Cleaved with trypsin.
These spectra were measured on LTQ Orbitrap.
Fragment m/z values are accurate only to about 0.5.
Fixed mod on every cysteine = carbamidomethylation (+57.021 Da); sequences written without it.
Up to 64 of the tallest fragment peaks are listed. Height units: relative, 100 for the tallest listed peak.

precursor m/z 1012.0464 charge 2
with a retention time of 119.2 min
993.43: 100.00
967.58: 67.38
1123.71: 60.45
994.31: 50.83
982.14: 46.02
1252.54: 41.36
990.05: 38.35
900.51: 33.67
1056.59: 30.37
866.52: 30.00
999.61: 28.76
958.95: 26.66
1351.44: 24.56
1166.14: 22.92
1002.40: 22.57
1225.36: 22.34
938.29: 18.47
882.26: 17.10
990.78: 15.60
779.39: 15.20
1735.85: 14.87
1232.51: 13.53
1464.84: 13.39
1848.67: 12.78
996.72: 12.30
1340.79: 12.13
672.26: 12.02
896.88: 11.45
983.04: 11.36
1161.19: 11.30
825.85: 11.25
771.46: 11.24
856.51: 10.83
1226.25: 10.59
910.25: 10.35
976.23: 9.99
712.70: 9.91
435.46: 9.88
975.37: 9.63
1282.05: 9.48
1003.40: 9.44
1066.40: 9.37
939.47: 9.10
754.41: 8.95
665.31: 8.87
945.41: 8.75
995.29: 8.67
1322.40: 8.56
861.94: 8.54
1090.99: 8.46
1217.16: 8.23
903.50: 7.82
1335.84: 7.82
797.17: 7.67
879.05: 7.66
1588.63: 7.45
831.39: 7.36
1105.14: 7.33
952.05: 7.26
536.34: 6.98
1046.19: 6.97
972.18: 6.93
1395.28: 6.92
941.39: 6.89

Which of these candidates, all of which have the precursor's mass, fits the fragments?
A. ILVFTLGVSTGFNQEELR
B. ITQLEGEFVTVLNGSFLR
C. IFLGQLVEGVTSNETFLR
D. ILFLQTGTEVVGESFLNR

C, peptide IFLGQLVEGVTSNETFLR.

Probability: 99%
Identified fragments: {"435.46": "y3", "536.34": "y4", "665.31": "y5", "672.26": "b6", "754.41": "b7-NH3", "771.46": "b7", "779.39": "y6", "797.17": "y14 2+", "866.52": "y7", "882.26": "y16 2+ or b8-H2O", "900.51": "b8", "967.58": "y8", "1056.59": "b10", "1066.40": "y9", "1123.71": "y10", "1252.54": "y11", "1340.79": "b13-H2O", "1351.44": "y12", "1464.84": "y13", "1588.63": "b15", "1735.85": "b16"}